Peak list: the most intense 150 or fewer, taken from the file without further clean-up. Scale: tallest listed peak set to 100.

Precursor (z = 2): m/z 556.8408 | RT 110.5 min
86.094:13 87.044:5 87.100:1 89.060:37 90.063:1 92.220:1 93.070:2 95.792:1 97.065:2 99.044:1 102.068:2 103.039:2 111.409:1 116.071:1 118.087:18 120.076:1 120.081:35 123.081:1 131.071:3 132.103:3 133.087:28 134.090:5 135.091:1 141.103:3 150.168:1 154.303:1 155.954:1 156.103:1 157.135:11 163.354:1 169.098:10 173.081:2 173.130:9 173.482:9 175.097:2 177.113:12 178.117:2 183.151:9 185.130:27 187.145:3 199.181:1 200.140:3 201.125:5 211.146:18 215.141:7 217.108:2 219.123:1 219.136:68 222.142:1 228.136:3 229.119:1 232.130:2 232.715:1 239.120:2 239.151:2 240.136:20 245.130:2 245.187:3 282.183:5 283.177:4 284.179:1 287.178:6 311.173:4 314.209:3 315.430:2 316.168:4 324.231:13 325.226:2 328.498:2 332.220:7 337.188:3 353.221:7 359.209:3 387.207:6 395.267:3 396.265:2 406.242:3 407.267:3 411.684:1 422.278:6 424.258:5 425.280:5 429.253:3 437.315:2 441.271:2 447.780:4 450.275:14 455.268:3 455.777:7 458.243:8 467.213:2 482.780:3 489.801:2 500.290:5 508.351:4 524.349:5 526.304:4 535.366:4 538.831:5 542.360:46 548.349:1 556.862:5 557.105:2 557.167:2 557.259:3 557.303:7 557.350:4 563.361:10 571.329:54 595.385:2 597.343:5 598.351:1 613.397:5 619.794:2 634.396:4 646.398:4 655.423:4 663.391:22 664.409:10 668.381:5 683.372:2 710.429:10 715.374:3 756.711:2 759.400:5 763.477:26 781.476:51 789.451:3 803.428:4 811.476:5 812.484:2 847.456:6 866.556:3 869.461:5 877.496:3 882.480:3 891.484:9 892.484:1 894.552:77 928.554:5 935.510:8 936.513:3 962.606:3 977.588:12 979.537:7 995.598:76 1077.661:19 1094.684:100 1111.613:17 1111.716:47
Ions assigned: 894.552 (b9) | 995.598 (b10) | 219.136 (y2) | 571.329 (b6) | 542.360 (y5) | 120.081 (Imm-F) | 185.130 (b2) | 763.477 (y8-H2O) | 240.136 (int PAA) | 118.087 (y1) | 211.146 (int PL) | 450.275 (int PAAPL) | 324.231 (int PLL) | 977.588 (b10-H2O) | 157.135 (a2) | 169.098 (int PA) | 563.361 (int PAAPLL) | 183.151 (int PL-CO) | 353.221 (int AAPL) | 215.141 (int LT) | 332.220 (y3) | 387.207 (int AFPA) | 500.290 (b5) | 201.125 (y2-H2O) | 613.397 (y6) | 524.349 (y5-H2O) | 425.280 (int PLLT) | 928.554 (y9) | 282.183 (int APL) | 668.381 (b7) | 316.168 (int AFP) | 429.253 (b4) | 314.209 (y3-H2O) | 187.145 (int LT-CO) | 337.188 (int PAAP) | 866.556 (a9) | 141.103 (int PA-CO) | 395.267 (int APLL) | 595.385 (y6-H2O) | 245.130 (int FP)
Possible identities:
* IAFPAAPLLTV [0.98]
Chemical formula: C55H89N11O13; Theoretical neutral mass: 1111.6641 Da; Mass error: +2.6 ppm; Explained intensity: 49%; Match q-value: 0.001; Protein match: Membralin (TMEM259, Q4ZIN3)

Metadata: The sample analysed here came from Homo sapiens. The sample: run type: fraction series; strain: SK-N-MC expressing HLA-A*02:01; material: cells; health: Ewing sarcoma; treatment: untreated; extract: HLA class I peptides (bb7.2 immunoprecipitation); fraction: 3. Sample preparation did not include digestion with a protease. Acquisition instrument: Orbitrap Fusion.